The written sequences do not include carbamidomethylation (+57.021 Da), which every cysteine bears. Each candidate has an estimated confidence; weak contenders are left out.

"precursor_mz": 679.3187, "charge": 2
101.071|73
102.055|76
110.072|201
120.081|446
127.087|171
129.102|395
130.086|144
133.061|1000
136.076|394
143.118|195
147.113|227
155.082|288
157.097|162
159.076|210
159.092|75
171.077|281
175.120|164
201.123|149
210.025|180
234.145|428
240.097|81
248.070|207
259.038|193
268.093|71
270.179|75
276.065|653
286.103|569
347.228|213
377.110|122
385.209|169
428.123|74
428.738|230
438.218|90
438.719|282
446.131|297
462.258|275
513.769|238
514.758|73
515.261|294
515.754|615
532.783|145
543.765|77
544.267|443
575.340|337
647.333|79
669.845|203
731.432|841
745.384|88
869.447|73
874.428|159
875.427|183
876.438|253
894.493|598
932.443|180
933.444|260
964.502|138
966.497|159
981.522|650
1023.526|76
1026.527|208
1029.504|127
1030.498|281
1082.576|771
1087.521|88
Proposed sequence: N[+0.9840]CTSYGVLDISK
Confidence: confident, 99%
Mods: deamidation on N1 | Theoretical neutral mass: 1356.6231 Da | Error: -0.2 ppm | Intensity explained: 46% | Bond coverage: 9 of 11 | Protein: Platelet glycoprotein 4 (CD36, P16671) | Residues: 321-332 | Observed mass: 1356.623 Da
Explained peaks: 129.102: y1-H2O, 130.086: y1-NH3, 136.076: Imm-Y, 147.113: y1, 157.097: GV internal, 201.123: IS internal, 234.145: y2, 248.070: a2, 259.038: b2-NH3, 270.179: GVL internal, 276.065: b2, 347.228: y3, 377.110: b3, 385.209: GVLD internal, 446.131: b4-H2O, 462.258: y4, 532.783: y10-H2O++, 575.340: y5, 731.432: y7, 894.493: y8, 964.502: y9-NH3, 981.522: y9, 1082.576: y10

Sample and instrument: This one is from Homo sapiens. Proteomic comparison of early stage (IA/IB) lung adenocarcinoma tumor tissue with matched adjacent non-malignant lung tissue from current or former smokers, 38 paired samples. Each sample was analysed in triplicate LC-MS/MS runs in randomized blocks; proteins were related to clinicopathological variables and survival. Sample details: material: lung tissue; clinical group: adjacent non-malignant lung tissue; method: nanoLC-MS/MS, Q Exactive Plus, data-dependent, label-free. Proteins were cut into peptides with trypsin. Fragmentation used: HCD.